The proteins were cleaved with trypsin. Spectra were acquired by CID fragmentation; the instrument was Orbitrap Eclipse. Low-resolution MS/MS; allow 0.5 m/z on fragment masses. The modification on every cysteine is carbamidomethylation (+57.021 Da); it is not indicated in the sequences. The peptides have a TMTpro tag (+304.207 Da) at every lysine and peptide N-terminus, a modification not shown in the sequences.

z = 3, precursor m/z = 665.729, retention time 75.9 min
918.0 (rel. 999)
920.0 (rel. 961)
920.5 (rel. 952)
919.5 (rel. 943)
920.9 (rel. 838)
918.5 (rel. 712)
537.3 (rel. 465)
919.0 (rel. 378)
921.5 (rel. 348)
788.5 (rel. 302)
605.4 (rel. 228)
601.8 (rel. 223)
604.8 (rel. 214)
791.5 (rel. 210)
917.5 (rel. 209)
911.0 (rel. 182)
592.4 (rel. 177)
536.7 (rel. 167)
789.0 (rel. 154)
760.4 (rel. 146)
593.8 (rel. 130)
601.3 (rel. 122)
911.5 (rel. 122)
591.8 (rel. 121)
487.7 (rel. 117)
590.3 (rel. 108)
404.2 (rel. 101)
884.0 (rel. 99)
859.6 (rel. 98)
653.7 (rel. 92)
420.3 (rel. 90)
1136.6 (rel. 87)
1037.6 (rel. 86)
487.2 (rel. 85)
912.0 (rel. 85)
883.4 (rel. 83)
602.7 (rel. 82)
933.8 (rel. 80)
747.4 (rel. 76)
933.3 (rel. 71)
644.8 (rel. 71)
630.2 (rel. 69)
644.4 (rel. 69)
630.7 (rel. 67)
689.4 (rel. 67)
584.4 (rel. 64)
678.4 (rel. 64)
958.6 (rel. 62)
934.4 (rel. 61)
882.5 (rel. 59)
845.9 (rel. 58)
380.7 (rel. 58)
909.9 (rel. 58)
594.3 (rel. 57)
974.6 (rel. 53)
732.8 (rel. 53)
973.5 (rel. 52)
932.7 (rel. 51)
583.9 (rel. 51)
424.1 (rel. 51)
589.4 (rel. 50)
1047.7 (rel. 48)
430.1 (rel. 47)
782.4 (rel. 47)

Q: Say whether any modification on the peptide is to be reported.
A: None.

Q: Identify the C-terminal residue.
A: That is arginine (R).

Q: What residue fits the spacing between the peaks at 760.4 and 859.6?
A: Observed 99.2, residue mass 99.1, matched to valine (V).

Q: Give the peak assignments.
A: 678.4 = y3, 404.2 = y4++, 1037.6 = y6, 1136.6 = y7, 653.7 = y9++, 788.5 = y12++, 420.3 = b1, 590.3 = b3, 689.4 = b4, 760.4 = b5, 859.6 = b6, 958.6 = b7, 911.0 = b12++, 589.4 = y2-H2O

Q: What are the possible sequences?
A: DGIVAVVTEEAKR
Assignment confidence: 99%